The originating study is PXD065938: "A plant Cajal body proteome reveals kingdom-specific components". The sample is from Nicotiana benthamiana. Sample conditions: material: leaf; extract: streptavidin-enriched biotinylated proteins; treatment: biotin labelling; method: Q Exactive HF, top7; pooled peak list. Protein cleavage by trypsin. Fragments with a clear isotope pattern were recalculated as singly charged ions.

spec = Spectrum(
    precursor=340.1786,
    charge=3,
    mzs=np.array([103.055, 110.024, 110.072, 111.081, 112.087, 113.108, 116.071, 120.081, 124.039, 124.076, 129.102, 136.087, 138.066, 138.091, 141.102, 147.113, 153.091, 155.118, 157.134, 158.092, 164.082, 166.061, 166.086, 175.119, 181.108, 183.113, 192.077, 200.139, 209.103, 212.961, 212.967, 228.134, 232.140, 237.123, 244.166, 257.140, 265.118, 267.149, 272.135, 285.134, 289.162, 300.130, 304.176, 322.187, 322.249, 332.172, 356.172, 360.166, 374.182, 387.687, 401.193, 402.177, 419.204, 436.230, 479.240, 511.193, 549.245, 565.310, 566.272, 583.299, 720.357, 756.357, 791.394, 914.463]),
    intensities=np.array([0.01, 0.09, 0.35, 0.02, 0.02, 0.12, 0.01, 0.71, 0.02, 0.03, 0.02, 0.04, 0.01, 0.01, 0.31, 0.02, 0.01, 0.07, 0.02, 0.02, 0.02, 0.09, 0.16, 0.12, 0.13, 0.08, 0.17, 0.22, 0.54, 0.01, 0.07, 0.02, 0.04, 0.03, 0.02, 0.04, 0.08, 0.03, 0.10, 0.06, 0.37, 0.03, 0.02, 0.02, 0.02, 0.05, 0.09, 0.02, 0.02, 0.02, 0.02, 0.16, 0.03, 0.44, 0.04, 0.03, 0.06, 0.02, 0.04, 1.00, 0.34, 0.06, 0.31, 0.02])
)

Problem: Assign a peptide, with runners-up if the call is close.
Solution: NLAHFFNR
Certainty: secure

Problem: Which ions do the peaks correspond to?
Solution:
- 110.07: immonium H
- 112.09: immonium R-NH3
- 120.08: immonium F
- 158.09: y1-NH3+
- 175.12: y1+
- 181.11: internal AH-CO
- 200.14: a2+
- 209.10: internal AH
- 228.13: b2+
- 257.14: internal HF-CO
- 272.14: y2-NH3+
- 285.13: internal HF
- 289.16: y2+
- 322.19: internal LAH
- 356.17: internal AHF
- 387.69: y6-NH3++
- 419.20: b4-NH3+
- 436.23: b4+
- 566.27: b5-NH3+
- 583.30: b5+
- 720.36: y5+
- 791.39: y6+

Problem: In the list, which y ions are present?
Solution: y1, y2, y5 and y6.

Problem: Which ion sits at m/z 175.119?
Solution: Assignment for m/z 175.119: y1+, i.e. the last residue (R), charge 1+.

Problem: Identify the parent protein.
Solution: Probable carboxylesterase 2 (LOC104237316, A0A1U7XS65, Nicotiana sylvestris), residues 313 to 320 (other genes whose proteins hold it: 1).

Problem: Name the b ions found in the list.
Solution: b2, b4 and b5.